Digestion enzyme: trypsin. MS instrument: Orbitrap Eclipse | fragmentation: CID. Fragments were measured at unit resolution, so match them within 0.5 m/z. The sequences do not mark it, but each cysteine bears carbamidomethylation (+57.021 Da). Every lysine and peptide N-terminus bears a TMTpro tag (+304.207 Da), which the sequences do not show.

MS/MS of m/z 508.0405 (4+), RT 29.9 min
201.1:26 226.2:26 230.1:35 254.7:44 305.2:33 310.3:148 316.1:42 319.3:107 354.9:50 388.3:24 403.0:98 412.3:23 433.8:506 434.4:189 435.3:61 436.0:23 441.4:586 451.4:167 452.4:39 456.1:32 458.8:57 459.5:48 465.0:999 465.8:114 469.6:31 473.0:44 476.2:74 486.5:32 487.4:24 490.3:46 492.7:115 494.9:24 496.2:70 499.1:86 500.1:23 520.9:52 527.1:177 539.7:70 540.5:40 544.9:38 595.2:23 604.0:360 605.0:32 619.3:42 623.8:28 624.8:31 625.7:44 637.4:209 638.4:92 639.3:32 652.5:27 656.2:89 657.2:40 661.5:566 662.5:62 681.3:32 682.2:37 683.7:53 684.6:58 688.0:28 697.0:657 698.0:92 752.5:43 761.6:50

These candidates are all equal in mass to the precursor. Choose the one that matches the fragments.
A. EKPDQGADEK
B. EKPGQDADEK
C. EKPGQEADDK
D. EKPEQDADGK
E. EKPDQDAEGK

EKPDQDAEGK (E).

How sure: 99%
Assignments:
697.0,b7^2+
661.5,b6^2+
433.8,b2^2+
604.0,b5^2+
637.4,y3
434.4,b1 or y1-NH3
451.4,y1
319.3,y3^2+
638.4,y3 iso1
452.4,y1 iso1